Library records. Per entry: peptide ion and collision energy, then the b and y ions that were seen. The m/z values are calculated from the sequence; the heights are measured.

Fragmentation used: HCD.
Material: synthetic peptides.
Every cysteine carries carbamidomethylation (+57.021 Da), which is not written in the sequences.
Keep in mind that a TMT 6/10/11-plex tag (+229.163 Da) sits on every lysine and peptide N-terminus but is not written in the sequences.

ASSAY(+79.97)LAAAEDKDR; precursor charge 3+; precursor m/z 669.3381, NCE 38
175.1190 100 y1
290.1459 4 y2
301.2073 17 b1
324.2055 41 y3++
381.7190 18 y4++
388.2393 8 b2
475.2714 7 b3
481.7589 18 y6++
517.2774 17 y7++
546.3085 23 b4
552.7960 7 y8++
609.3380 4 y9++
647.4038 8 y3
762.4307 4 y4
789.3381 27 b5
809.8874 3 y12++
853.4034 11 y13++
858.9341 3 b12++
891.4733 5 y5
902.4222 20 b6
916.4476 42 b13++
962.5104 8 y6
973.4594 11 b7
1033.5476 5 y7
1044.4965 5 b8
1104.5847 5 y8
1115.5336 3 b9
1217.6687 2 y9
1244.5762 3 b10
1359.6031 5 b11
1531.7355 2 y11

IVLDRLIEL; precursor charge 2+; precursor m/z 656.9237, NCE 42
132.1019 12 y1
261.1445 11 y2
343.2543 93 b1
374.2286 2 y3
413.7710 100 b5++
442.3227 89 b2
470.3131 20 b6++
526.8551 21 b7++
555.4067 64 b3
591.3764 27 b8++
643.4138 86 y5
670.4337 82 b4
758.4407 18 y6
826.5348 2 b5
871.5247 22 y7
939.6189 1 b6
970.5931 54 y8

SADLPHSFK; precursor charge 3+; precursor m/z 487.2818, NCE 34
317.2022 2 b1
374.2212 12 y4++
376.2757 22 y1
388.2393 4 b2
422.7476 10 y5++
425.7346 14 b6++
469.2507 7 b7++
479.2896 5 y6++
503.2663 100 b3
523.3442 33 y2
610.3762 68 y3
616.3503 90 b4
713.4031 6 b5
747.4351 16 y4
844.4879 3 y5

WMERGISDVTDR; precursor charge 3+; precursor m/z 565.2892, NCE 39
175.1190 100 y1
290.1459 4 y2
391.1936 10 y3
416.2495 13 b1
416.7205 13 b4++
445.2312 4 b5++
490.2620 53 y4
501.7733 3 b6++
509.7674 14 y9++
545.2892 5 b7++
547.2900 14 b2
574.2888 1 y10++
602.8027 97 b8++
605.2889 10 y5
639.8090 6 y11++
652.3370 9 b9++
676.3326 12 b3
692.3210 27 y6
702.8608 6 b10++
760.3743 34 b11++
805.4050 4 y7
862.4265 12 y8

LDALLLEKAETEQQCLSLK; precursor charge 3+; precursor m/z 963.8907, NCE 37
343.2543 30 b1
376.2757 64 y1
458.2812 100 b2
489.3598 26 y2
529.3184 53 b3
576.3918 46 y3
642.4024 71 b4
677.9391 22 b8++
689.4759 19 y4
713.4577 16 b9++
755.4865 58 b5
777.9790 24 b10++
828.5028 9 b11++
849.5065 24 y5
868.5705 29 b6
893.0241 17 b12++
947.0294 10 y12++
957.0534 18 b13++
977.5651 15 y6
997.6131 26 b7
1011.5507 6 y13++
1021.0827 11 b14++
1068.0928 5 y14++
1101.0980 8 b15++
1105.6237 13 y7
1124.6348 5 y15++
1157.6400 2 b16++
1181.1768 2 y16++
1201.1561 2 b17++
1216.6953 9 y17++
1234.6663 9 y8
1274.2089 3 y18++
1335.7140 11 y9
1354.8710 4 b8
1425.9081 3 b9
1464.7566 7 y10
1535.7937 10 y11
1554.9507 3 b10
1785.0410 2 b12

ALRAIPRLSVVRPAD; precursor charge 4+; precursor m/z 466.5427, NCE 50
134.0448 10 y1
205.0819 10 y2
285.6999 94 b3++
301.2073 100 b1
302.1347 54 y3
321.2184 44 b4++
336.5607 23 b7+++
374.2554 6 b8+++
377.7605 45 b5++
403.2661 26 b9+++
414.2914 53 b2
426.2869 11 b6++
436.2889 14 b10+++
458.2358 14 y4
469.3117 8 b11+++
504.3374 5 b7++
555.3250 14 y10++
557.3042 36 y5
560.8795 8 b8++
570.3925 10 b3
604.3954 8 b9++
611.8669 4 y11++
641.4296 6 b4
647.3855 5 y12++
653.9297 4 b10++
656.3726 14 y6
703.4639 6 b11++
743.4046 31 y7
754.5137 5 b5
856.4887 15 y8

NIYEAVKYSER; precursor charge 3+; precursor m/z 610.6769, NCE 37
175.1190 100 y1
304.1616 3 y2
344.2131 34 b1
391.1936 8 y3
456.2610 3 y5++
457.2972 37 b2
505.7953 3 y6++
541.3138 26 y7++
554.2569 14 y4
605.8351 8 y8++
620.3605 23 b3
638.8869 40 b7++
687.3668 25 y9++
720.4186 12 b8++
743.9088 23 y10++
749.4031 42 b4
763.9346 17 b9++
820.4402 42 b5
828.4559 65 b10++
911.5148 9 y5
919.5087 20 b6
1010.5832 5 y6
1081.6204 11 y7
1210.6630 11 y8
1373.7262 12 y9